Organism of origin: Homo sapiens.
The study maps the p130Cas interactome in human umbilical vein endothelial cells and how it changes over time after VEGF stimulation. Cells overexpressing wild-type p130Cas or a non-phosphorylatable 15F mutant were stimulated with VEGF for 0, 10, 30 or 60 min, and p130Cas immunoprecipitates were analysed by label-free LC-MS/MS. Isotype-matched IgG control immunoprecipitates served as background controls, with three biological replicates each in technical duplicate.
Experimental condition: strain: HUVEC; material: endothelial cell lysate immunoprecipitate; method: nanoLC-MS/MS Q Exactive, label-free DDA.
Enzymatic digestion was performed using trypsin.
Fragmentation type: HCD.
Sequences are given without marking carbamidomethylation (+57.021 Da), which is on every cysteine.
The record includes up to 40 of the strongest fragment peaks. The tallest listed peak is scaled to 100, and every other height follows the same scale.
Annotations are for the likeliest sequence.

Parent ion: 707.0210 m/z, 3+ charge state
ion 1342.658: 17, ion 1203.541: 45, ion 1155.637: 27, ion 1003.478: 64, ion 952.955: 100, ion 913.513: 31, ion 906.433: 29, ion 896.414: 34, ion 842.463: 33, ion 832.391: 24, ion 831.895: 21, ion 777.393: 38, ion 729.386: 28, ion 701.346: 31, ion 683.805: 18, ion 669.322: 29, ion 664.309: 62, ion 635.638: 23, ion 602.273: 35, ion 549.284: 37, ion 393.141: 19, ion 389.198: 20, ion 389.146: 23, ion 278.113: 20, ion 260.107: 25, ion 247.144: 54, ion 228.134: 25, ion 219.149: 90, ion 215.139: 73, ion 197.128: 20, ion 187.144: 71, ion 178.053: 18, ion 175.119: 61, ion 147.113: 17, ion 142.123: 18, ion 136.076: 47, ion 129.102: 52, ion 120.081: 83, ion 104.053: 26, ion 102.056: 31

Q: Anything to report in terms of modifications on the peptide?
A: Negative.

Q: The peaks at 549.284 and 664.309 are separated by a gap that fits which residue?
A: Peak-to-peak difference 115.025; matches aspartate (D), residue mass 115.027.

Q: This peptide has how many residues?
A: 17 residues in total.

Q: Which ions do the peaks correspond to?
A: 952.96 is y15++, 215.14 is b2, 187.14 is a2, 1003.48 is y16++, 664.31 is y5, 175.12 is y1, 777.39 is y6, 549.28 is y4, 896.41 is y14++, 102.06 is Imm-E, 701.35 is precursor-NH3+++, 906.43 is y7, 669.32 is y16+++, 104.05 is Imm-M, 832.39 is y13++ iso1, 635.64 is y15+++, 831.90 is y13++, 389.20 is y6++, 197.13 is b2-H2O, 1342.66 is b11

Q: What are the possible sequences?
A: LTLENRDLEEELDMKDR [0.99]